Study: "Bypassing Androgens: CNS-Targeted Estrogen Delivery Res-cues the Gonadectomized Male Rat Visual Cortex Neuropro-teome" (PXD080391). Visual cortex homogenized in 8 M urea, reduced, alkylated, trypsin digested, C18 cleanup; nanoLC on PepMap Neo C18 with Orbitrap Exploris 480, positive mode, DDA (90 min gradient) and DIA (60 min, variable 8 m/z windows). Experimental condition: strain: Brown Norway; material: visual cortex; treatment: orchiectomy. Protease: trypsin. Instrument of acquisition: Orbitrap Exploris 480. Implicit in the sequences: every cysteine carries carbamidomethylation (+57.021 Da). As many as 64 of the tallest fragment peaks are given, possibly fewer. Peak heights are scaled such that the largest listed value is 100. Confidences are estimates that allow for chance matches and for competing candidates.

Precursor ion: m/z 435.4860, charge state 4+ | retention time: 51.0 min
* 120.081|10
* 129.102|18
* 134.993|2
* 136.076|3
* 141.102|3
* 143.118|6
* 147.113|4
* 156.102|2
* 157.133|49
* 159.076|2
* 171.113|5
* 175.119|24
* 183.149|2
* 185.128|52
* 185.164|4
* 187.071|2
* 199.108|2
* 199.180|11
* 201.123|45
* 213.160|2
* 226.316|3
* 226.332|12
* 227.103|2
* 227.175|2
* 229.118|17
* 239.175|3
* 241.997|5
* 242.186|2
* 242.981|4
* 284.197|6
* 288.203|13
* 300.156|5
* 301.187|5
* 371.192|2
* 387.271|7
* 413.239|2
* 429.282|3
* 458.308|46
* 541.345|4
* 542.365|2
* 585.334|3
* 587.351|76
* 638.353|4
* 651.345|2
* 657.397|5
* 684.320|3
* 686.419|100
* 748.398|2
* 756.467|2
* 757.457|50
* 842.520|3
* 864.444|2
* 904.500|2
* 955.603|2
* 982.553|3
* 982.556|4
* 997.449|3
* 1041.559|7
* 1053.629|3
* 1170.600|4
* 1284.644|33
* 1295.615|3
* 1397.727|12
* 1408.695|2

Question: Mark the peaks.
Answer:
ion	m/z
y1	175.119
y2	288.203
y5	585.334
y6	748.398
y7	904.500
y8	1041.559
y9	1170.600
y10	1284.644
y11	1397.727
b2	229.118
a2	201.123
immonium Y	136.076

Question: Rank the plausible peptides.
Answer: {"DLLINEHRYPAEIR": "high"}
Probable second peptide in the scan: VEGEIKVPEVDIKGPK/4 at m/z 435.00, with y1 147.113, y3 301.187, y4 429.282, y5 542.365, y6 657.397, y9 982.556